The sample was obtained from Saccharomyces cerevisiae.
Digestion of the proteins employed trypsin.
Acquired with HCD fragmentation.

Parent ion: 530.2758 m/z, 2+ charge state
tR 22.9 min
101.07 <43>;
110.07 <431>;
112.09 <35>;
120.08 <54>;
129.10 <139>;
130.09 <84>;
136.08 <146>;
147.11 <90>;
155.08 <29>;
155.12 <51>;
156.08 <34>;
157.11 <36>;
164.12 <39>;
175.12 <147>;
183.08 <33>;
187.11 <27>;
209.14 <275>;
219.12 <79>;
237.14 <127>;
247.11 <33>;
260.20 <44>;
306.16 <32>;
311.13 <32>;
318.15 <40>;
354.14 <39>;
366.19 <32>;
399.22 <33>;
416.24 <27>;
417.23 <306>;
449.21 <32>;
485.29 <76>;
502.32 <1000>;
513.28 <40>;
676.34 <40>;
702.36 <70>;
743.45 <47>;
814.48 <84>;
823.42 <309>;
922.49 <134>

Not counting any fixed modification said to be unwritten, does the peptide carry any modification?
None to report.

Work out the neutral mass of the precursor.
It is 1058.537 Da, since (m/z − 1.00728) × 2 gives that value.

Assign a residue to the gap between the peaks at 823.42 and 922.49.
It works out to 99.07, which fits valine (V) (residue mass 99.07).

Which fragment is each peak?
175.12 is y_1 +R, 306.16 is y_2 +M, 676.34 is y_5 +IQE, 823.42 is y_6 +F, 922.49 is y_7 +V, 237.14 is b_2 +HV, 157.11 is y_1-H2O, 366.19 is b_3-H2O, 209.14 is a_2, 101.07 is immonium Q, 110.07 is immonium H, 112.09 is immonium R-NH3, 120.08 is immonium F

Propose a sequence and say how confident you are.
HVFIQEMR [high]

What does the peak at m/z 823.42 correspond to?
At m/z 823.42: y_6, corresponding to the last 6 residues (FIQEMR), charge 1+.

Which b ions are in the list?
b2.

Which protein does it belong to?
U6 snRNA phosphodiesterase 1 (USB1, Q12208), residues 149 to 156.